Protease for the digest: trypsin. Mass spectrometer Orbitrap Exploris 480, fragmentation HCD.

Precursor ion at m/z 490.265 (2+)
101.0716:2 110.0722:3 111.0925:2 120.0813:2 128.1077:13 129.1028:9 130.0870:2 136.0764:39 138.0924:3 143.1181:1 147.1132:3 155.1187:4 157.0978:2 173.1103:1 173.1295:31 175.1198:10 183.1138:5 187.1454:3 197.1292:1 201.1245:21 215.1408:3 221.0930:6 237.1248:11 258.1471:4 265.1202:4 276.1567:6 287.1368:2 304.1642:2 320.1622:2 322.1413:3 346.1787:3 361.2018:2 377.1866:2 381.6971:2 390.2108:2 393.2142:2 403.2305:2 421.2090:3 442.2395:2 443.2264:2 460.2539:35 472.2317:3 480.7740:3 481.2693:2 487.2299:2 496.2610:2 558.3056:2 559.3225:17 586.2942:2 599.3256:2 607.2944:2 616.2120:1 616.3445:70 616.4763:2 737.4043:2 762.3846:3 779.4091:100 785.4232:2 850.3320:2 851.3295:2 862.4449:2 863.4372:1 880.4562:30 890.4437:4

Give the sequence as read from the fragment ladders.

From precursor m/z 490.265 and charge 2+, the neutral mass comes to 978.515 Da.

y-ion ladder, read starting at the C-terminus, from H2O plus a proton (19.018):
y1 175.1198: +156.1020 = R
y2 304.1642: +129.0444 = E
y3 403.2305: +99.0663 = V
y4 460.2539: +57.0234 = G
y5 559.3225: +99.0686 = V
y6 616.3445: +57.0220 = G
y7 779.4091: +163.0646 = Y
y8 880.4562: +101.0471 = T
From: last y ion; to: whole peptide (MH+); difference: 99.07 = V

b series, read from the N-terminus, starting from a proton (1.007):
b2 201.1245: +200.1172 = a mass that would fit L/I + S, or T + V
b4 421.2090: +220.0845 = a mass that would fit G + Y

Peptide matched to the spectrum: VTYGVGVER, computed mass 978.513 Da.

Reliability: confident
Identified fragments:
| m/z | ion |
|---|---|
| 129.10 | int GV-CO |
| 136.08 | immonium Y |
| 157.10 | int GV |
| 173.13 | a2 |
| 175.12 | y1 |
| 183.11 | b2-H2O |
| 201.12 | b2 |
| 221.09 | int YG |
| 237.12 | int TY-CO |
| 265.12 | int TY |
| 287.14 | y2-NH3 |
| 304.16 | y2 |
| 320.16 | int YGV |
| 322.14 | int TYG |
| 346.18 | b3-H2O |
| 377.19 | int YGVG |
| 381.70 | y7-NH3²⁺ |
| 390.21 | y7²⁺ |
| 393.21 | a4 |
| 403.23 | y3 |
| 421.21 | b4 |
| 442.24 | y4-H2O |
| 443.23 | y4-NH3 |
| 460.25 | y4 |
| 559.32 | y5 |
| 616.34 | y6 |
| 762.38 | y7-NH3 |
| 779.41 | y7 |
| 862.44 | y8-H2O |
| 863.44 | y8-NH3 |
| 880.46 | y8 |